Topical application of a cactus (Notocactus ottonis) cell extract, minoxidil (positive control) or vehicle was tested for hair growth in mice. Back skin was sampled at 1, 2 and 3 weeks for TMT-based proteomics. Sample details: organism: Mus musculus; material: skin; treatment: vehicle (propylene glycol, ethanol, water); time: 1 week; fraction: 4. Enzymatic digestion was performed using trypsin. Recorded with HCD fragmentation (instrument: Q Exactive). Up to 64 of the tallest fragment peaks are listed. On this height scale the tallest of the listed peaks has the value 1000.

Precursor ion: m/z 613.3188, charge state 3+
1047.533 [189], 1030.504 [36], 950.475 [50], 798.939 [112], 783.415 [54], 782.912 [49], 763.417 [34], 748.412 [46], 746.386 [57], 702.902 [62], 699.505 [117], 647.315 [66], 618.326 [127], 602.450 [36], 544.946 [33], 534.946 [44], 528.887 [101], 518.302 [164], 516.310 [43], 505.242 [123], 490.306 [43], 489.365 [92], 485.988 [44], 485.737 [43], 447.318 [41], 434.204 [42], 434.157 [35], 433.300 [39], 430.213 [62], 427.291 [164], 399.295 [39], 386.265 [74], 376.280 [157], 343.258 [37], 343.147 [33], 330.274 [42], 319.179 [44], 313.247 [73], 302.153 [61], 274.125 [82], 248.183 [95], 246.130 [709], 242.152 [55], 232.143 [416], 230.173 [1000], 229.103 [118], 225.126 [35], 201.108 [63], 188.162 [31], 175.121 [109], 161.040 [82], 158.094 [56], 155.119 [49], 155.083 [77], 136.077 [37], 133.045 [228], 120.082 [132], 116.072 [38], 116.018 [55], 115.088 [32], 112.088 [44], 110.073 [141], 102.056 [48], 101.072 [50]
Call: C(cam)IC(cam)K(tmt)PGFQLASDGR
Match confidence: 99%
Chemical formula: C75[13C]4H129N22[15N]O23S2
Calculated monoisotopic mass: 1836.9178 Da
Error: +9.1 ppm
Cleavages seen: 10 of 13
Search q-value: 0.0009
Source protein: Fibrillin-1 (Fbn1, Q61554)
Location: 598-611
Precursor neutral mass: 1836.935 Da
Order taken from the database: C1-I2, G6-F7, S11-D12
Assigned peaks:
1047.533 [189] y_10, 1030.504 [36] y_10-NH3, 950.475 [50] y_9, 798.939 [112] ?, 783.415 [54] y_12 2+ M+1, 782.912 [49] y_12 2+, 763.417 [34] ?, 748.412 [46] ?, 746.386 [57] y_7, 702.902 [62] y_11 2+, 699.505 [117] ?, 647.315 [66] ?, 618.326 [127] y_6, 602.450 [36] ?, 544.946 [33] ?, 534.946 [44] ?, 528.887 [101] ?, 518.302 [164] ?, 516.310 [43] ?, 505.242 [123] y_5, 490.306 [43] ?, 489.365 [92] ?, 485.988 [44] ?, 485.737 [43] ?, 447.318 [41] ?, 434.204 [42] y_4, 434.157 [35] b_3, 433.300 [39] ?, 430.213 [62] PGFQ internal, 427.291 [164] ?, 399.295 [39] ?, 386.265 [74] ?, 376.280 [157] ?, 343.258 [37] ?, 343.147 [33] ?, 330.274 [42] ?, 319.179 [44] ?, 313.247 [73] ?, 302.153 [61] PGF internal, 274.125 [82] b_2, 248.183 [95] ?, 246.130 [709] a_2, 242.152 [55] ?, 232.143 [416] y_2, 230.173 [1000] cleaved tag, 229.103 [118] ?, 225.126 [35] ?, 201.108 [63] ?, 188.162 [31] ?, 175.121 [109] y_1, 161.040 [82] ?, 158.094 [56] y_1-NH3, 155.119 [49] ?, 155.083 [77] ?, 136.077 [37] ?, 133.045 [228] a_1, 120.082 [132] imm(F), 116.072 [38] ?, 116.018 [55] ?, 115.088 [32] ?, 112.088 [44] imm(R-NH3), 110.073 [141] ?, 102.056 [48] ?, 101.072 [50] imm(Q)